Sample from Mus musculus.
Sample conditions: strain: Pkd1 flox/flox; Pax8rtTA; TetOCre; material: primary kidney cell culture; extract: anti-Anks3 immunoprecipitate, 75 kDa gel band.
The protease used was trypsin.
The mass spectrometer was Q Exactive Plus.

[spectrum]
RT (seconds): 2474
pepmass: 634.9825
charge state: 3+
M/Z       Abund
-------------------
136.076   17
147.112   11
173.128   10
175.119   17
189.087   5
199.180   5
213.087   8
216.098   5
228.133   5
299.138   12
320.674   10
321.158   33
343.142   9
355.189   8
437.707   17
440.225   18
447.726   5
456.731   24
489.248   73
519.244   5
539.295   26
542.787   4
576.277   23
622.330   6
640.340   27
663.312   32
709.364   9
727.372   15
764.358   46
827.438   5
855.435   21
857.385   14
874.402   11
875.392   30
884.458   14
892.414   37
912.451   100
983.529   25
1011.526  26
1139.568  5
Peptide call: RGPEVTSQGVQTSSPAC[+71.0371]K (prob. 75%)
Precursor neutral mass: 1901.926 Da
Identified fragments: y1 = 147.112; internal TS = 189.087; internal SQ = 216.098; internal VQ = 228.133; b6^2 = 320.674; y2 = 321.158; internal PAC[+71.0371] = 343.142; b7-H2O^2 = 355.189; y8-H2O^2 = 437.707; b4 = 440.225; b9-H2O^2 = 447.726; b9^2 = 456.731; y4 = 489.248; b5 = 539.295; y5 = 576.277; b6-H2O = 622.330; b6 = 640.340; y6 = 663.312; b7-H2O = 709.364; b7 = 727.372; y7 = 764.358; a8 = 827.438; b8 = 855.435; y8-H2O = 874.402; y8-NH3 = 875.392; a9 = 884.458; y8 = 892.414; b9 = 912.451; a10 = 983.529; b10 = 1011.526; b11 = 1139.568